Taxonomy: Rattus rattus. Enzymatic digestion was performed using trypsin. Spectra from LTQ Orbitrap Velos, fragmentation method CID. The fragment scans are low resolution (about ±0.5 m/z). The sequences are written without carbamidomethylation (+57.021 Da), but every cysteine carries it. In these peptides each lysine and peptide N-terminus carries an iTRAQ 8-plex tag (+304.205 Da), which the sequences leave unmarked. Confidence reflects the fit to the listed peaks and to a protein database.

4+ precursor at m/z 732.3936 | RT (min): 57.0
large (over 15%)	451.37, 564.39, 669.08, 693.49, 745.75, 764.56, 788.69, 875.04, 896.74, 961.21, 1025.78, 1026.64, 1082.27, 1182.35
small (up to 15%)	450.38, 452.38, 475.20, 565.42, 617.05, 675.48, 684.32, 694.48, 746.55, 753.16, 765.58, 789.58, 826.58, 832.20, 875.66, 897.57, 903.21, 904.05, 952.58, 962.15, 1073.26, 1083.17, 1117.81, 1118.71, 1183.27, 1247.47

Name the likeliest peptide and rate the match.
1. ELFEELDRPAASEEELAELK - 99%

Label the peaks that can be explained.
{"451.37": "y1", "452.38": "y1 M+1", "564.39": "y2", "565.42": "y2 M+1", "669.08": "b8(2+)", "675.48": "y3-H2O", "693.49": "y3", "753.16": "b10(2+)", "764.56": "y4", "765.58": "y4 M+1", "788.69": "b11(2+)", "832.20": "b12(2+)", "896.74": "b13(2+)", "952.58": "b5", "961.21": "b14(2+)", "1025.78": "b15(2+)", "1073.26": "b16-H2O(2+)", "1082.27": "b16(2+)", "1117.81": "b17(2+)", "1182.35": "b18(2+)", "1247.47": "y19(2+)"}